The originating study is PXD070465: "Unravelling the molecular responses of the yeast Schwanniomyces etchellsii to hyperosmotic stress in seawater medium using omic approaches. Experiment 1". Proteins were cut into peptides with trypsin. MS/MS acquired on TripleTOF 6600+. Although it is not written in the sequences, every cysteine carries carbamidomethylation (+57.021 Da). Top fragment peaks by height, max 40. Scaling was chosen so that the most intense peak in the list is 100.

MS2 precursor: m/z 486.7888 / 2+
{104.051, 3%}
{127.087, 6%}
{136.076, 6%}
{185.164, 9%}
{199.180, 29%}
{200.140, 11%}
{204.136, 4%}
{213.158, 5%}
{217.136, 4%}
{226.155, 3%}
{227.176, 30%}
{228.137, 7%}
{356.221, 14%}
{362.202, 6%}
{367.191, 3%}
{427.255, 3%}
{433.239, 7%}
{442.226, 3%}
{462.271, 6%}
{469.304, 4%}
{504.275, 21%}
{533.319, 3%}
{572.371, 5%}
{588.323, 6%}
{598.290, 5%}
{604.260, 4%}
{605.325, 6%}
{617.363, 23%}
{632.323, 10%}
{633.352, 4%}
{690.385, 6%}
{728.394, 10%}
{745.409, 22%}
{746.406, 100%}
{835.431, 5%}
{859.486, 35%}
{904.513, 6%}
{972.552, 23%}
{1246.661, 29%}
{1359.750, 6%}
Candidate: ILELAAGTGK (0.98)
Precursor mass error: -2.2 ppm
Backbone bonds with an ion: 7 of 9
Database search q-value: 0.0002
Matched peaks: 199.180 (a_2), 204.136 (y_2), 227.176 (b_2), 356.221 (b_3), 362.202 (y_4), 427.255 (internal-LELA), 433.239 (y_5), 469.304 (b_4), 504.275 (y_6), 617.363 (y_7), 728.394 (y_8-18), 746.406 (y_8), 859.486 (y_9)